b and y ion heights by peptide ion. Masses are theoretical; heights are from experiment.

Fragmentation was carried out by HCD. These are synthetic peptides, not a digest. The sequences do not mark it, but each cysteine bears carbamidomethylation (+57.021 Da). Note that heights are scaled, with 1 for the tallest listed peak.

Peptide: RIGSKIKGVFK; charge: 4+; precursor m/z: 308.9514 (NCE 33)
147.113:0.890 <y1+>
197.128:0.020 <y3++>
219.147:0.050 <b6+++>
270.192:0.520 <b2+>
289.687:0.050 <y5++>
294.181:1.000 <y2+>
327.214:0.580 <b3+>
328.216:0.160 <b6++>
346.229:0.040 <y6++>
392.264:0.040 <b7++>
393.250:0.110 <y3+>
410.276:0.040 <y7++>
414.246:0.400 <b4+>
420.774:0.100 <b8++>
450.271:0.500 <y4+>
470.309:0.030 <b9++>
542.341:0.640 <b5+>
578.366:0.380 <y5+>
655.425:0.080 <b6+>
691.450:0.130 <y6+>
783.520:0.050 <b7+>

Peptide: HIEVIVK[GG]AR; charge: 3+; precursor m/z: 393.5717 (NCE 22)
175.119:0.040 <y1+>
244.651:0.050 <y3++>
246.156:0.270 <y2+>
251.150:0.090 <b2+>
294.185:0.280 <y4++>
296.676:0.030 <b5++>
346.211:0.010 <b6++>
350.727:0.040 <y5++>
380.193:0.140 <b3+>
467.279:0.020 <b7++>
479.261:1.000 <b4+>
488.294:0.890 <y3+>
587.362:0.860 <y4+>
592.345:0.670 <b5+>
691.414:0.110 <b6+>
700.446:0.050 <y5+>

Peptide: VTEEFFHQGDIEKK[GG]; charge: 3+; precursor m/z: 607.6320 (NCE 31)
201.123:0.340 <b2+>
261.156:0.390 <y1+>
389.251:0.240 <y2+>
459.209:0.010 <b4+>
518.293:0.090 <y3+>
534.775:0.280 <y8++>
608.309:0.200 <y9++>
631.377:0.110 <y4+>
681.844:0.270 <y10++>
746.365:0.390 <y11++>
803.426:0.260 <y6+>
810.886:0.830 <y12++>
861.410:1.000 <y13++>
931.484:0.150 <y7+>
1068.543:0.170 <y8+>
1215.612:0.060 <y9+>
1362.680:0.020 <y10+>

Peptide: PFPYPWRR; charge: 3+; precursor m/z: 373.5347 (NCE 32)
175.119:0.830 <y1+>
245.128:0.150 <b2+>
307.680:0.650 <y4++>
331.220:0.020 <y2+>
389.211:0.180 <y5++>
437.738:1.000 <y6++>
511.272:0.260 <y7++>
517.299:0.040 <y3+>
614.352:0.510 <y4+>
777.415:0.110 <y5+>

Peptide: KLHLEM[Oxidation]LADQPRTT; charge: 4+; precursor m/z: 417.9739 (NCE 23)
120.066:0.080 <y1+>
237.637:0.140 <y4++>
256.807:0.010 <b6+++>
311.190:0.020 <b5++>
318.181:0.020 <b8+++>
356.523:0.020 <b9+++>
377.214:0.050 <y3+>
379.245:0.030 <b3+>
384.707:0.290 <b6++>
441.249:0.490 <b7++>
474.267:1.000 <y4+>
476.768:0.290 <b8++>
483.594:0.030 <b12+++>
492.329:0.020 <b4+>
517.277:0.020 <b13+++>
534.281:0.460 <b9++>
598.311:0.030 <b10++>
602.326:0.040 <y5+>
621.372:0.020 <b5+>
717.353:0.060 <y6+>
768.407:0.040 <b6+>
881.491:0.010 <b7+>

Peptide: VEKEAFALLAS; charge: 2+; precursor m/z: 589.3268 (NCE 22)
106.050:0.050 <y1+>
177.087:0.480 <y2+>
229.118:0.110 <b2+>
290.171:0.170 <y3+>
357.213:0.030 <b3+>
388.203:0.020 <b7++>
403.255:0.060 <y4+>
444.745:0.480 <b8++>
474.292:0.050 <y5+>
486.256:0.020 <b4+>
501.287:1.000 <b9++>
536.805:0.460 <b10++>
557.293:0.080 <b5+>
621.361:0.030 <y6+>
704.361:0.070 <b6+>
775.398:0.120 <b7+>
888.483:0.520 <b8+>
949.535:0.050 <y9+>
1001.567:0.300 <b9+>
1072.604:0.020 <b10+>

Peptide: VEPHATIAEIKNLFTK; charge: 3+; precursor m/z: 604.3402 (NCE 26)
147.113:0.041 <y1+>
229.118:0.306 <b2+>
248.160:0.041 <y2+>
375.729:0.020 <y6++>
432.271:0.163 <y7++>
622.356:0.061 <y5+>
639.377:0.041 <y11++>
674.895:0.184 <y12++>
743.425:0.204 <y13++>
748.399:0.163 <b7+>
750.451:0.061 <y6+>
791.951:1.000 <y14++>
863.535:0.020 <y7+>
948.479:0.061 <b9+>
1063.615:0.041 <y9+>

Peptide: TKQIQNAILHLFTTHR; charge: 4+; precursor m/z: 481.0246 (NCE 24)
175.119:0.031 <y1+>
230.150:0.125 <b2+>
300.179:0.188 <b5++>
357.201:0.125 <b6++>
358.208:0.062 <b3+>
392.719:0.094 <b7++>
413.226:0.062 <y3+>
449.261:0.062 <b8++>
456.246:0.156 <y7++>
471.293:0.125 <b4+>
484.269:0.062 <y12+++>
512.788:0.469 <y8++>
514.273:0.094 <y4+>
564.650:0.062 <y14+++>
569.330:0.656 <y9++>
574.333:0.094 <b10++>
599.351:0.094 <b5+>
604.849:0.438 <y10++>
607.348:0.156 <y15+++>
661.342:0.125 <y5+>
661.870:1.000 <y11++>
704.409:0.062 <b12++>
713.394:0.031 <b6+>
725.899:0.062 <y12++>
774.426:0.125 <y6+>
784.431:0.062 <b7+>
911.485:0.031 <y7+>